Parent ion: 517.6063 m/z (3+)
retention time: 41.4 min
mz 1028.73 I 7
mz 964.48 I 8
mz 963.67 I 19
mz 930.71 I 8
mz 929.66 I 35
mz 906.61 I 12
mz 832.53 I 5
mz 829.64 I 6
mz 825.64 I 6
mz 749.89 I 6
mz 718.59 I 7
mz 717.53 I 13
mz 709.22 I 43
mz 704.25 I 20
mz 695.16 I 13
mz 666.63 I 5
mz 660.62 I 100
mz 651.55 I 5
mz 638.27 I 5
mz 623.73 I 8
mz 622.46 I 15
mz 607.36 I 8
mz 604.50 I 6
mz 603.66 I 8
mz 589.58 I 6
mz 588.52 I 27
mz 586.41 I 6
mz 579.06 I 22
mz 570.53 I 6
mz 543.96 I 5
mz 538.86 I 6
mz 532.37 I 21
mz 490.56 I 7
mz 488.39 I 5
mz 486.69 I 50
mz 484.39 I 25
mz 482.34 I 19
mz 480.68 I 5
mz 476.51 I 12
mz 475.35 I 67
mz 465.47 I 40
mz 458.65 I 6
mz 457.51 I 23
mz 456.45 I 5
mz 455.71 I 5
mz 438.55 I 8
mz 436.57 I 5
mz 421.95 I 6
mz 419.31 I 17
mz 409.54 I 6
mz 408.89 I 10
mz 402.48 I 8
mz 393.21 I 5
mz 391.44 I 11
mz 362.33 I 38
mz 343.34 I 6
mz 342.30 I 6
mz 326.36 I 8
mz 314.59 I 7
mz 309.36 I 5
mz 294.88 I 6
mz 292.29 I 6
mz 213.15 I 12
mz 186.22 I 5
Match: (+57.02)-SSYKVPDEILSQK
Estimated confidence: 70%
Also possible: SSYK(+57.02)VPDEILSQK (5%); anything else (25%)
Neutral mass: 1549.797 Da
Peak labels for the first candidate:
- y11^2, 660.62
- y4, 475.35
- y8^2, 465.47
- y3, 362.33
- y8, 929.66
- y5, 588.52
- y10^2, 579.06
- y12^2, 704.25
- b8, 963.67
- b8^2, 482.34
- b5, 622.46
- y12-H2O^2, 695.16
- y6, 717.53
- y4 iso1, 476.51
- b7-H2O^2, 408.89
- y8 iso1, 930.71
- b8 iso1, 964.48
- y6 iso1, 718.59
- y9, 1028.73
- y5 iso1, 589.58
- y5^2, 294.88
- b9^2, 538.86
- y7, 832.53

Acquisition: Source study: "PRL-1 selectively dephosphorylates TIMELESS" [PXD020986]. Sample species: Drosophila melanogaster. The enzyme used for digestion was trypsin. Recorded with CID fragmentation (instrument: LTQ Orbitrap Elite). Fragments were measured at unit resolution, so match them within 0.5 m/z.